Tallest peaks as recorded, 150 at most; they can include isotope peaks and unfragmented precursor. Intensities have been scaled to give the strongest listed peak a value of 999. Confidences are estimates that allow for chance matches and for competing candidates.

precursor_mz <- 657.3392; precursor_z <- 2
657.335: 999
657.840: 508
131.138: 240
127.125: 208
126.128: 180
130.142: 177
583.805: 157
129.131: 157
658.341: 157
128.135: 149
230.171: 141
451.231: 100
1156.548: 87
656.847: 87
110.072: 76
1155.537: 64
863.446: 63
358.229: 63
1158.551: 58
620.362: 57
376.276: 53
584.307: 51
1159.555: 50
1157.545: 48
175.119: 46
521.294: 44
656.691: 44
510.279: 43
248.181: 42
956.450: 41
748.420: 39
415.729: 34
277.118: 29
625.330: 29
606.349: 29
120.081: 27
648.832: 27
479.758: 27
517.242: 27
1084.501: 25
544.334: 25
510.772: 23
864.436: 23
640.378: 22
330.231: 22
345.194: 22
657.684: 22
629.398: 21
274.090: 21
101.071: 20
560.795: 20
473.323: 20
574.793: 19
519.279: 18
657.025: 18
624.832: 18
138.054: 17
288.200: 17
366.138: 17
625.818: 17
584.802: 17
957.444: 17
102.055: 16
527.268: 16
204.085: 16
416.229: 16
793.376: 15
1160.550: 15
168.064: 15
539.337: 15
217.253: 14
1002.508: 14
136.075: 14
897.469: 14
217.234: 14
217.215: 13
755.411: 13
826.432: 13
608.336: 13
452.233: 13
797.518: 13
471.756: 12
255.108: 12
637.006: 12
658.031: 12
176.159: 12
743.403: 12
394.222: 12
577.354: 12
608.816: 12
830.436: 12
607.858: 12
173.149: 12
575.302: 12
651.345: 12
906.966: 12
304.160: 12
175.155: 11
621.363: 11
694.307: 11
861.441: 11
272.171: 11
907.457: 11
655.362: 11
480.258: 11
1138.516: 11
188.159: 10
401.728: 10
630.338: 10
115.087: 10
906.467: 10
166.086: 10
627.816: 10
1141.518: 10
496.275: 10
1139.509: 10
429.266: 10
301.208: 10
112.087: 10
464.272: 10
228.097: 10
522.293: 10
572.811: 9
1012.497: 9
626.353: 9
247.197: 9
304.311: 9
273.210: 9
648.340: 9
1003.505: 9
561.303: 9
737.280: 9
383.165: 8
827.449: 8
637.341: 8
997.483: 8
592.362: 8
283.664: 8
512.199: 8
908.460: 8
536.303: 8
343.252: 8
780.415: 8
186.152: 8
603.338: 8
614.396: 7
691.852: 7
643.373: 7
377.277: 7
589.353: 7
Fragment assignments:
  657.335 p^2
  657.840 p^2 iso1
  131.138 reporter ion
  127.125 reporter ion
  126.128 reporter ion
  130.142 reporter ion
  129.131 reporter ion
  658.341 p^2 iso2
  128.135 reporter ion
  230.171 tag ion
  451.231 y3
  863.446 b5
  358.229 b1
  620.362 b3
  521.294 b2
  510.279 b6^2
  956.450 y7
  748.420 b4
  277.118 y2-H2O
  120.081 Imm-F
  648.832 p-NH3^2
  330.231 a1
  101.071 Imm-Q
  574.793 b7^2
  102.055 Imm-E
  793.376 y6
  136.075 Imm-Y
  452.233 y3 iso1
  621.363 b3 iso1
  694.307 y5
  166.086 y1
  112.087 Imm-R-NH3
  522.293 b2 iso1
  648.340 p-H2O^2
  592.362 a3
  603.338 b3-NH3
Top hit: (tmt)-QYVQDREF
Chance of being right: 99%
Theoretical neutral mass: 1312.6615 Da
Explained intensity: 62%
Bond coverage: 7 of 7
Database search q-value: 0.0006
Cleavage: one end was not made by the enzyme
Residues whose order the peaks leave open: none

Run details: The sample comes from Rattus norvegicus. Conditions of this sample: material: adenohypophysis; multiplexed conditions: negative control and GnRH (gonadorelin) treated. For digestion, trypsin was used. Instrument: Q Exactive HF, HCD.